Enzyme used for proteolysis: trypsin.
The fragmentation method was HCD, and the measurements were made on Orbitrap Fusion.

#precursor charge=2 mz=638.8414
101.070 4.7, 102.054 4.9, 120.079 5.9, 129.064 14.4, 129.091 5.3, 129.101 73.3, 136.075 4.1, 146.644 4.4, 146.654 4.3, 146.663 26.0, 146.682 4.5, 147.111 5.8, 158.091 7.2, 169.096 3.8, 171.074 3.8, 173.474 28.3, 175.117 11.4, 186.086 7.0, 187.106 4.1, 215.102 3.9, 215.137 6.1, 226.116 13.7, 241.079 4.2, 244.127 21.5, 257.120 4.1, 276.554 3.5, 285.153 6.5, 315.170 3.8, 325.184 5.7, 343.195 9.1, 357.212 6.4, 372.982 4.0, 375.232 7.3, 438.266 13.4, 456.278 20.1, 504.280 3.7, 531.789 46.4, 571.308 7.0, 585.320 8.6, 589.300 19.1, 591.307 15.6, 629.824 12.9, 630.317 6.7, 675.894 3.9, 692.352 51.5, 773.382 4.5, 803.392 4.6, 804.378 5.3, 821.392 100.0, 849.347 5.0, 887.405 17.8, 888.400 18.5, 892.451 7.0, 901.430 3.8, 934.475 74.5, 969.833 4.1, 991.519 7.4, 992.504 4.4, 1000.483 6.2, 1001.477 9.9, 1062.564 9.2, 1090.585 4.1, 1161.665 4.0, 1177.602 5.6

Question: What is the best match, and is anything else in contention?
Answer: VDKLETSESLR
Conf.: 0.99

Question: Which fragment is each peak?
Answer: 175.117 y1+; 375.232 y3+; 504.280 y4+; 591.307 y5+; 692.352 y6+; 821.392 y7+; 934.475 y8+; 1062.564 y9+; 531.789 y9++; 1177.602 y10+; 589.300 y10++; 215.102 b2+; 343.195 b3+; 456.278 b4+; 585.320 b5+; 158.091 y1-NH3+; 803.392 y7-H2O+; 325.184 b3-H2O+; 438.266 b4-H2O+; 187.106 a2+; 629.824 p-H2O++; 630.317 p-NH3++; 244.127 int DK; 357.212 int DKL; 102.054 imm E